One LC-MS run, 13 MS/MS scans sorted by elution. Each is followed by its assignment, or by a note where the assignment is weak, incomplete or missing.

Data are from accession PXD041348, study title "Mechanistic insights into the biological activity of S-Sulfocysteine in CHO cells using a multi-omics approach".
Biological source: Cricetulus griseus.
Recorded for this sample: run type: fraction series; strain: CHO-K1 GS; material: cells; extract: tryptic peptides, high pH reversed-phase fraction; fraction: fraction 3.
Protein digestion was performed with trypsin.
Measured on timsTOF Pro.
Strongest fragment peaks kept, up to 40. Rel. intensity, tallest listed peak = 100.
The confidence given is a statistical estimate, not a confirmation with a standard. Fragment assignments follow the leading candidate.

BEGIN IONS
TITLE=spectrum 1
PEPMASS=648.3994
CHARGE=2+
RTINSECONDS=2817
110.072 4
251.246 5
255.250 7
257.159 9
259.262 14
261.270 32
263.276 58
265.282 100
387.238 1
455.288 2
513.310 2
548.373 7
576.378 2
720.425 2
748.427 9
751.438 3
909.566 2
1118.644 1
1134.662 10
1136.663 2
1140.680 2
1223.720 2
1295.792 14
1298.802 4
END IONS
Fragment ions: y2 = 548.373, y4 = 720.425, b3 = 576.378, b5 = 748.427
Best candidate: [TMTpro]-AVTGDPK[TMTpro], highly likely, 85%

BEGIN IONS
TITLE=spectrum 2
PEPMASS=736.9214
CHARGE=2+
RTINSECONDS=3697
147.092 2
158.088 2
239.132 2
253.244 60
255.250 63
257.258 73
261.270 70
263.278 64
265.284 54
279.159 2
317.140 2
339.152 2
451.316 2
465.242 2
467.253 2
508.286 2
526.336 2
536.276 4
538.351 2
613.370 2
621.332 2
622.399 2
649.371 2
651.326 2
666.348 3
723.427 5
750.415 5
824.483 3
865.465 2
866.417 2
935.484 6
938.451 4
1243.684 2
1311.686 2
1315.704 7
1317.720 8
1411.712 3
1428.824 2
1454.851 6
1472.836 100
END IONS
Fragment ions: y1 = 451.316, y2 = 538.351, y4 = 723.427, y5 = 824.483, b1 = 465.242, b2 = 536.276, b3 = 649.371, b4 = 750.415, b6 = 935.484, a2 = 508.286, precursor = 1472.836
Best candidate: [TMTpro]-C[Carbamidomethyl]ALTGQSK[TMTpro], highly likely, 90%

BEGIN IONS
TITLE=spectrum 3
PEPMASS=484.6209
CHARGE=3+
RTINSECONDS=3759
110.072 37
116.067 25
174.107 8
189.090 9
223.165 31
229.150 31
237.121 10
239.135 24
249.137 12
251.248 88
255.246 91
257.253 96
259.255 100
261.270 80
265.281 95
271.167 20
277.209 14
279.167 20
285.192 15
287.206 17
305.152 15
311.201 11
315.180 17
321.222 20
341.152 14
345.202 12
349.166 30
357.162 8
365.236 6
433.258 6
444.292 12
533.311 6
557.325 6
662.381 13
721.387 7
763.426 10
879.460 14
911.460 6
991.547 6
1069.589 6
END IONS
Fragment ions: y6 = 662.381, y7 = 763.426, y9 = 991.547
Best candidate: [TMTpro]-RIDTSSTVLR, highly likely, 90%

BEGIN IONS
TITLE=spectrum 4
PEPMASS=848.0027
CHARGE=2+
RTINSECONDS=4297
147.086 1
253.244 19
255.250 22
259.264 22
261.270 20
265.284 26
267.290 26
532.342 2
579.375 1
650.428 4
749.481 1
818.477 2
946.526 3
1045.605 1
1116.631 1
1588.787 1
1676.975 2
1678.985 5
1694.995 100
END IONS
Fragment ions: y2 = 579.375, y3 = 650.428, y4 = 749.481, b2 = 532.342, b5 = 818.477, b6 = 946.526, b7 = 1045.605, b8 = 1116.631, precursor = 1694.995
Best candidate: [TMTpro]-NLSQAQVAQK[TMTpro], highly likely, 90%

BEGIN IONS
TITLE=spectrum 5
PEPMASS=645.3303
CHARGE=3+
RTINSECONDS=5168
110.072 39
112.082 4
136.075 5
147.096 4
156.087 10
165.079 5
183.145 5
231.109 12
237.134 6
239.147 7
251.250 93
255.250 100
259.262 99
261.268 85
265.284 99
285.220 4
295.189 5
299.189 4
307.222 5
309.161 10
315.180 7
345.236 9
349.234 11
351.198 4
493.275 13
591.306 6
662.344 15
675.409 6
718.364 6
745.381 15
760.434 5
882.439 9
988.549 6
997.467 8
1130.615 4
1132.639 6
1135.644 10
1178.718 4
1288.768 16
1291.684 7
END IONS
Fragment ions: y5 = 591.306, y6 = 662.344, b2 = 493.275, b5 = 760.434, b7 = 988.549, y7-CH4SO = 745.381, y8-CH4SO = 882.439, y9-CH4SO = 997.467, immonium H = 110.072
Best candidate: [TMTpro]-MGPIGLDHM[Oxidation]ASSIER, more likely than not, 80% or [TMTpro]-MGPLGLDHM[Oxidation]ASSIER, less likely, 10%

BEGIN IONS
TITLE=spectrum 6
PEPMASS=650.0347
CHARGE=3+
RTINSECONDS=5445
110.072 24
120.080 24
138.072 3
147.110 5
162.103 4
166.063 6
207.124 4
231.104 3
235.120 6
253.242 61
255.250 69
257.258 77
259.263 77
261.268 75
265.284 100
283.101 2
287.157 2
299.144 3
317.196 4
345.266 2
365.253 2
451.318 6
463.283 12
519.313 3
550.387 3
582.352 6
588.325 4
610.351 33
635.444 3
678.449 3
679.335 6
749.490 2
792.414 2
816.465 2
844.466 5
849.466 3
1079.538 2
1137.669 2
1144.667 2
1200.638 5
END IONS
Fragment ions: y1 = 451.318, y3 = 635.444, b2 = 519.313, b3 = 679.335, b4 = 792.414, b7 = 1079.538, immonium H = 110.072
Best candidate: [TMTpro]-VDC[Carbamidomethyl]LGTEPHLAK[TMTpro], highly likely, 90%
Apparently also in the isolation window: [TMTpro]-SAFPHLQDAQVK[TMTpro]/3 at m/z 650.38, with b2 = 463.283, y2 = 550.387, b3 = 610.351, y3 = 678.449, b5 = 844.466, b8 = 1200.638

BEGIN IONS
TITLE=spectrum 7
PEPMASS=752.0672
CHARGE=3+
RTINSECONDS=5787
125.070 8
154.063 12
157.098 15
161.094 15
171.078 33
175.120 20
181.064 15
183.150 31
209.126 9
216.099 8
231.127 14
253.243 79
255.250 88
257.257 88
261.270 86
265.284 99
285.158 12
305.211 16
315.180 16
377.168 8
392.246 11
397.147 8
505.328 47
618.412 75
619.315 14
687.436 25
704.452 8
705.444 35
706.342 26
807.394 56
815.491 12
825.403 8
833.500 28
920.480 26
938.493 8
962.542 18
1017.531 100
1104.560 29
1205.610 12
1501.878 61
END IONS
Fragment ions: y1 = 175.120, y5 = 619.315, y6 = 706.342, y7 = 807.394, y8 = 920.480, y9 = 1017.531, y10 = 1104.560, y11 = 1205.610, b1 = 392.246, b2 = 505.328, b3 = 618.412, b4 = 705.444, b5 = 833.500, b6 = 962.542, b4-H2O = 687.436, b5-H2O = 815.491, internal SQ = 216.099, intact tag = 305.211
Best candidate: [TMTpro]-SLLSQESTSPLTSTQSQR, almost certain, 99%

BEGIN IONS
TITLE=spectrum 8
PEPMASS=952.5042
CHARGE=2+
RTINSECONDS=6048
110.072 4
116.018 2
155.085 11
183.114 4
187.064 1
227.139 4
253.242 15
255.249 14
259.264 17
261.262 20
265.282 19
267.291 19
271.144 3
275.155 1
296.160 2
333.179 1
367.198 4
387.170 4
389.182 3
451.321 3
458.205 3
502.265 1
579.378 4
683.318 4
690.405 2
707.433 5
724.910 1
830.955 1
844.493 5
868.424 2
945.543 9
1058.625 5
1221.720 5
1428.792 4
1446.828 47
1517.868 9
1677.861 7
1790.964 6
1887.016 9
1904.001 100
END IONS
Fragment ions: y1 = 451.321, y2 = 579.378, y3 = 707.433, y4 = 844.493, y5 = 945.543, y6 = 1058.625, y10 = 1446.828, y12 = 1677.861, y13 = 1790.964, b2 = 227.139, b3 = 387.170, b4 = 458.205, b7 = 683.318, y3-NH3 = 690.405, y10-H2O = 1428.792, precursor = 1904.001, internal PGAY = 389.182, internal PGAYL = 502.265, immonium H = 110.072
Best candidate: [Acetyl]-ALC[Carbamidomethyl]APGAYLTHQQK[TMTpro], almost certain, 99%

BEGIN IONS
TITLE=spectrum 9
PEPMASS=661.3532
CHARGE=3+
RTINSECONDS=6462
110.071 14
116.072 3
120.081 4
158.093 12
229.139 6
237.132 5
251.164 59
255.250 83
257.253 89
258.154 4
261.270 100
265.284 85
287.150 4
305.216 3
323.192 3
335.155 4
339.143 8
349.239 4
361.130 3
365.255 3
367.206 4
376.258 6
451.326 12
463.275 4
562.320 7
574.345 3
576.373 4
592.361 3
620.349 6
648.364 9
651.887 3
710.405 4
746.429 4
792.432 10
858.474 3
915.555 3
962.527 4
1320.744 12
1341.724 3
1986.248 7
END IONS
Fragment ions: y6 = 648.364, y9 = 962.527, b1 = 376.258, b2 = 463.275, b3 = 576.373, b5 = 792.432, y1-NH3 = 158.093, y2-H2O = 258.154, y8-NH3 = 858.474, intact tag = 305.216
Best candidate: [TMTpro]-ASLTDMPSQVSVVSTR, highly likely, 90%

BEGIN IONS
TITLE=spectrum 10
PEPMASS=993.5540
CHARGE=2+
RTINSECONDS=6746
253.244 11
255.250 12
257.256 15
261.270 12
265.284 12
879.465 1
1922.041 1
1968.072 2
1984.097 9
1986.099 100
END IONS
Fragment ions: b6 = 879.465, precursor = 1986.099
Best candidate: [TMTpro]-GLTSSEPISVMEK[TMTpro], about even, 60%

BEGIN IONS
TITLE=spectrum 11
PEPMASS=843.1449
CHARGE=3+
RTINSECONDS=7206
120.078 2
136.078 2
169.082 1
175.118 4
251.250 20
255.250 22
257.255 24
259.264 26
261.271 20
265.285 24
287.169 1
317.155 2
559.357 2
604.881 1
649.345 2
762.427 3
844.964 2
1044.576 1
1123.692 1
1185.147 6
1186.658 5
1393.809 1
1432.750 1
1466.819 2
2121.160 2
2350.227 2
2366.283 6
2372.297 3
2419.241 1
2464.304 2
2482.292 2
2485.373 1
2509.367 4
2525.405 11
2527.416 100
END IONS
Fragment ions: y1 = 175.118, y5 = 559.357, y11 = 1466.819, b3 = 649.345, b4 = 762.427, b7-NH3 = 1044.576, precursor = 2527.416
Best candidate: [TMTpro]-TNELLSVSGDK[TMTpro]TDAILSR, highly likely, 90%

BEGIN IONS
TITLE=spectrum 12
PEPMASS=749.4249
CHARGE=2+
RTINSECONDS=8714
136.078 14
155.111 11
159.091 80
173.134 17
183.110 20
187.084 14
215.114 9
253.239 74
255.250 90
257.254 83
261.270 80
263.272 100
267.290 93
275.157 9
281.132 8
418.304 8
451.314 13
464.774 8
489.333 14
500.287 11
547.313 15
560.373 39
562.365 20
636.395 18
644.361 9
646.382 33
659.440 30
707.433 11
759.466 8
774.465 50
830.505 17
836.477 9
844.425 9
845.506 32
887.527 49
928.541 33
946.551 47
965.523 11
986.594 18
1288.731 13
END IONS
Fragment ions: y1 = 451.314, y4 = 707.433, y5 = 836.477, y6 = 965.523, b1 = 418.304, b3-H2O = 644.361
Best candidate: [TMTpro]-LDEEQAGK[TMTpro], highly likely, 90%

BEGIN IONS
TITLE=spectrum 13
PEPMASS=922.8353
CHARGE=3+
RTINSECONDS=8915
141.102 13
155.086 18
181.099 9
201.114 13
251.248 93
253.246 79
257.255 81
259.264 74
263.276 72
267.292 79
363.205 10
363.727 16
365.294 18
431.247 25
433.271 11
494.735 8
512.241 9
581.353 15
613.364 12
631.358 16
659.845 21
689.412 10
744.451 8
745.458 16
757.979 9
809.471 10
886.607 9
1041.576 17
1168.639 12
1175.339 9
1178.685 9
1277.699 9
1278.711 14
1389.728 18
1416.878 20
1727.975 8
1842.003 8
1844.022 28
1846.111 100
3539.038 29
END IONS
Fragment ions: y4 = 809.471, y8 = 1278.711, b1 = 433.271, b4 = 744.451, b10 = 1389.728, b3-H2O = 613.364, b7-H2O = 1041.576
Best candidate: [TMTpro]-QPTIDLSQMAVPIQMTQEK[TMTpro], highly likely, 90%